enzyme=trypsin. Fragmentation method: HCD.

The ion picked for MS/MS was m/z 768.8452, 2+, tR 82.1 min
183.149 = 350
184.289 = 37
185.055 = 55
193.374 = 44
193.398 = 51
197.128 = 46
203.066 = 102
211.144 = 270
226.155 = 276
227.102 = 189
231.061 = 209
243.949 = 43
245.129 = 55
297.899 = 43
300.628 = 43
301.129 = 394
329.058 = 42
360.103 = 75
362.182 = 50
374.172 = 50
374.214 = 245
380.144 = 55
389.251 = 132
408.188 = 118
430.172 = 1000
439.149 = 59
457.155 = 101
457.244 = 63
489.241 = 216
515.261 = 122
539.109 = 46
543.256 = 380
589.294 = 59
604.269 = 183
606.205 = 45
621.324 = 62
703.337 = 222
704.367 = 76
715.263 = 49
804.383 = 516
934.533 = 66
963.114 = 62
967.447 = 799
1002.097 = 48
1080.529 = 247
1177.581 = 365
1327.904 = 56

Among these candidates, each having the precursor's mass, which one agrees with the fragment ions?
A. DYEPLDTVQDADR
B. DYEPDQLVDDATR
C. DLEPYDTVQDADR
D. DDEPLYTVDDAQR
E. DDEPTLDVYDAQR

Option D. The b and y ion matches total 3 for A, 0 for B, 3 for C, 12 for D and 8 for E.

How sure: firm, 99%
Fragment matches: 374.214 = y3; 489.241 = y4; 604.269 = y5; 703.337 = y6; 804.383 = y7; 967.447 = y8; 1080.529 = y9; 1177.581 = y10; 589.294 = y10²⁺; 231.061 = b2; 360.103 = b3; 457.155 = b4; 439.149 = b4-H2O; 203.066 = a2; 183.149 = int. PL-CO; 211.144 = int. PL; 227.102 = int. EP